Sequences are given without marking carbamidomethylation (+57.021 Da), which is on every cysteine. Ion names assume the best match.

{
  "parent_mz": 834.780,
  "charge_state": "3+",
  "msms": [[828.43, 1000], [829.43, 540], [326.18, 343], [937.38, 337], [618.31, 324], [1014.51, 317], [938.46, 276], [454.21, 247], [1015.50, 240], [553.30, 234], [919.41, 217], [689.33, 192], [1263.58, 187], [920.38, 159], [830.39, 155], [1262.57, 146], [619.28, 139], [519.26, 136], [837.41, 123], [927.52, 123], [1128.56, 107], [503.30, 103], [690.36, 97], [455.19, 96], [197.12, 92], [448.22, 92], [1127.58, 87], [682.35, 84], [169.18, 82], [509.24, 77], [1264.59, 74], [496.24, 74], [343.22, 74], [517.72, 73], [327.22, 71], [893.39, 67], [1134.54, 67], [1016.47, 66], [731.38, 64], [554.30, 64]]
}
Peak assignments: 503.30 y4 | 731.38 y6 +ID | 828.43 y7 +P | 927.52 y8 +V | 1014.51 y9 +S | 1127.58 y10 +I | 448.22 b3 +FYH | 519.26 b4 +A | 689.33 b6 +VA | 937.38 b8 +FT | 517.72 b9²⁺ +P | 1262.57 b11 +VE | 919.41 b8-H2O | 618.31 y5 or b5 | 690.36 b6 isotope | 829.43 y7 isotope | 920.38 b8-H2O isotope | 1015.50 y9 isotope
Best match: FYHAVAFTPVELISVPIDQVEK, probability 0.99
Molecular formula: C119H180N26O33; Calculated mass: 2501.3206 Da; Explained intensity: 60%; Order not shown by the fragments: F1-H3, V5-A6, F7-T8, V10-E11, I17-D18, Q19-K22

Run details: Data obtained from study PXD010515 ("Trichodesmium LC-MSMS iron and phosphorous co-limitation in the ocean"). Organism: Trichodesmium erythraeum IMS101. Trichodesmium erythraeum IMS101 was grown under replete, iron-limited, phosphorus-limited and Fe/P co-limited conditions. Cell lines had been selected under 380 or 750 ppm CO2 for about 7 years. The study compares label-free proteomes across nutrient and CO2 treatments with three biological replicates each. Sample conditions: strain: IMS101. The protein sample was treated with trypsin for digestion. Analysis was carried out on Orbitrap Fusion. Low-resolution MS/MS; allow 0.5 m/z on fragment masses.